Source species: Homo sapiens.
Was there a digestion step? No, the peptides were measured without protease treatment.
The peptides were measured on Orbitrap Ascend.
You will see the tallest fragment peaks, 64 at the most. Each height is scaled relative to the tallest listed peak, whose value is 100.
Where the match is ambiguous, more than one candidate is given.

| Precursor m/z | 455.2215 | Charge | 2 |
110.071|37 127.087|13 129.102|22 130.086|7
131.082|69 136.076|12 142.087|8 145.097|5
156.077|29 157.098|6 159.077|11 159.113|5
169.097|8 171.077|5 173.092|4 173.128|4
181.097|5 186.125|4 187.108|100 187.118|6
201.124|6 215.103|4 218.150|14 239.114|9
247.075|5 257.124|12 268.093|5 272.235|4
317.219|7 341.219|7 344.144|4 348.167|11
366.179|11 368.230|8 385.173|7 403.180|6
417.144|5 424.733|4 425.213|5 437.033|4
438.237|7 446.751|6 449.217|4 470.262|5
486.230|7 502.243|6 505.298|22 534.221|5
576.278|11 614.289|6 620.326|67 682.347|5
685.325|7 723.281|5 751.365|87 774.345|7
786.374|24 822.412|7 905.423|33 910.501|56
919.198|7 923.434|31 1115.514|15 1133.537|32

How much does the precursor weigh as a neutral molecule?
(m/z − 1.00728) × 2 = 908.428 Da.

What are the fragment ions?
218.150	y2 +AK
317.219	y3 +V
505.298	y5 +ST
620.326	y6 +D
751.365	y7 +M
159.077	b2 +SA
129.102	y1-18
130.086	y1-17
201.124	y2-17
131.082	a2
403.180	int DSTV

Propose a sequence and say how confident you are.
SAMDSTVAK - 0.99

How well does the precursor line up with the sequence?
A theoretical m/z of 455.2209 puts the error at +1.2 ppm.

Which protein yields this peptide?
Biorientation of chromosomes in cell division protein 1-like 1 (BOD1L1, Q8NFC6), residues 1828 to 1836.